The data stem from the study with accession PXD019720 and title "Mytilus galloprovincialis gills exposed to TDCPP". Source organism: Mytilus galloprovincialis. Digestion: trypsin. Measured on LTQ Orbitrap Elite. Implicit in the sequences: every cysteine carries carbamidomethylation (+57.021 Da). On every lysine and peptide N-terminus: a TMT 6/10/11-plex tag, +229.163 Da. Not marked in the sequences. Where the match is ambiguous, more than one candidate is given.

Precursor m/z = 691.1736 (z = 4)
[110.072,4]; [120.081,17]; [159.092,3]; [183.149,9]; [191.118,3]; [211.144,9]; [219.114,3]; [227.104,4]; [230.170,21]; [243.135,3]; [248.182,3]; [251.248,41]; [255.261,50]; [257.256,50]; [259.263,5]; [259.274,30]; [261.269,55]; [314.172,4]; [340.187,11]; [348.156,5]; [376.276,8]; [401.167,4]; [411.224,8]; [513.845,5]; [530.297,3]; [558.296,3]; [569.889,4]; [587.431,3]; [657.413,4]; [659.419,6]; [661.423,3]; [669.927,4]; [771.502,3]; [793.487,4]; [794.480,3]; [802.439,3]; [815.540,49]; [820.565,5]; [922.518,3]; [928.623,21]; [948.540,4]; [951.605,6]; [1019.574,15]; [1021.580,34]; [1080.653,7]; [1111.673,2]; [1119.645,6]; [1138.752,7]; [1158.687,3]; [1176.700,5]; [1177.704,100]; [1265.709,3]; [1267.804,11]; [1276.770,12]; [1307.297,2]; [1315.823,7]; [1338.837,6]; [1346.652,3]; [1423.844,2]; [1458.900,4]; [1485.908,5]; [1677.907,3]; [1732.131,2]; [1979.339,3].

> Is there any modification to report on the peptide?
Modifications to report: none.

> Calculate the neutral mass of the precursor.
The neutral mass is 2760.665 Da, from (m/z − 1.00728) × 4.

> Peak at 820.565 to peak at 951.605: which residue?
Taking the difference yields 131.040, in agreement with methionine (M), residue mass 131.040.

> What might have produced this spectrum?
#1 KIDLPIEAFVPEMSKK (99%)

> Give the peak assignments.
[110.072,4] ?; [120.081,17] Imm-F; [159.092,3] ?; [183.149,9] ?; [191.118,3] ?; [211.144,9] ?; [219.114,3] ?; [227.104,4] ?; [230.170,21] tag ion; [243.135,3] ?; [248.182,3] ?; [251.248,41] ?; [255.261,50] ?; [257.256,50] ?; [259.263,5] ?; [259.274,30] ?; [261.269,55] ?; [314.172,4] int(IEA); [340.187,11] int(PIE); [348.156,5] int(EAF); [376.276,8] y1; [401.167,4] ?; [411.224,8] int(PIEA); [513.845,5] ?; [530.297,3] ?; [558.296,3] int(PIEAF); [569.889,4] b6++; [587.431,3] b1; [657.413,4] ?; [659.419,6] ?; [661.423,3] ?; [669.927,4] b8++; [771.502,3] ?; [793.487,4] ?; [794.480,3] ?; [802.439,3] int(PEMSK); [815.540,49] b3; [820.565,5] y3; [922.518,3] ?; [928.623,21] b4; [948.540,4] ?; [951.605,6] y4; [1019.574,15] ?; [1021.580,34] ?; [1080.653,7] y5; [1111.673,2] ?; [1119.645,6] ?; [1138.752,7] b6; [1158.687,3] ?; [1176.700,5] ?; [1177.704,100] y6; [1265.709,3] ?; [1267.804,11] b7; [1276.770,12] y7; [1307.297,2] ?; [1315.823,7] ?; [1338.837,6] b8; [1346.652,3] ?; [1423.844,2] y8; [1458.900,4] ?; [1485.908,5] b9; [1677.907,3] ?; [1732.131,2] ?; [1979.339,3] ?.

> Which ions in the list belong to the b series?
b1, b3, b4, b6, b7, b8 and b9.

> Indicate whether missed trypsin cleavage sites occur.
2 left uncut: after K1 and K15.

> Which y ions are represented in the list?
y1, y3, y4, y5, y6, y7 and y8.